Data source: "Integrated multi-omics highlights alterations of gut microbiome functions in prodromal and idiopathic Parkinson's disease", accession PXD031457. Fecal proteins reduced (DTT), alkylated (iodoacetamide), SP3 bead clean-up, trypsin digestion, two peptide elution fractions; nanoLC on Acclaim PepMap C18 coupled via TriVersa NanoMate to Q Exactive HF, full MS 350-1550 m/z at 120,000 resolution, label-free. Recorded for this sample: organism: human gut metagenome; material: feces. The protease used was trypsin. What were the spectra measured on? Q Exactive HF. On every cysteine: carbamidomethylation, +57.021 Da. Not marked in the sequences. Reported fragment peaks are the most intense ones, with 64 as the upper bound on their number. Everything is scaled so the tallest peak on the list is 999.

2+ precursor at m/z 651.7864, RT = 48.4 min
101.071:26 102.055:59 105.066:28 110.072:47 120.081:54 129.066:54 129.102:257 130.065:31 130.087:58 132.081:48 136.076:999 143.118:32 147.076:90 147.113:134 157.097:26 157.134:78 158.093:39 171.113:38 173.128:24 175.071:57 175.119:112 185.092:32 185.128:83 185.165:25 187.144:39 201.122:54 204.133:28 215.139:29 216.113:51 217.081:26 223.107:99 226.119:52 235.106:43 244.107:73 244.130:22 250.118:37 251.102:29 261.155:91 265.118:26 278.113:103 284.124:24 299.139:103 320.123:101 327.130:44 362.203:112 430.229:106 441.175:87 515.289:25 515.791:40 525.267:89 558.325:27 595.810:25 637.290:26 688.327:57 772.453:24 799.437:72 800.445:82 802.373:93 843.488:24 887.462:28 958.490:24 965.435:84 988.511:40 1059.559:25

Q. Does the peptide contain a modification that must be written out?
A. No, none to report.

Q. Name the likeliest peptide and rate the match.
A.
1) SSYYNYYTNK, confident

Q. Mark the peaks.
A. y1-H2O = 129.102, y1-NH3 = 130.087, imm(Y) = 136.076, a2 = 147.076, y1 = 147.113, b2 = 175.071, int SY-CO = 223.107, y2-NH3 = 244.130, int YN-CO = 250.118, int SY = 251.102, y2 = 261.155, int YT = 265.118, int YN = 278.113, b3-H2O = 320.123, y3 = 362.203, int YYN = 441.175, y4 = 525.267, y5 = 688.327, y6 = 802.373, y7 = 965.435
Likely also present: GWTDATLKPGEK/2 at m/z 651.84, with b2 = 244.107, y4 = 430.229, y5 = 558.325, y7 = 772.453, y8 = 843.488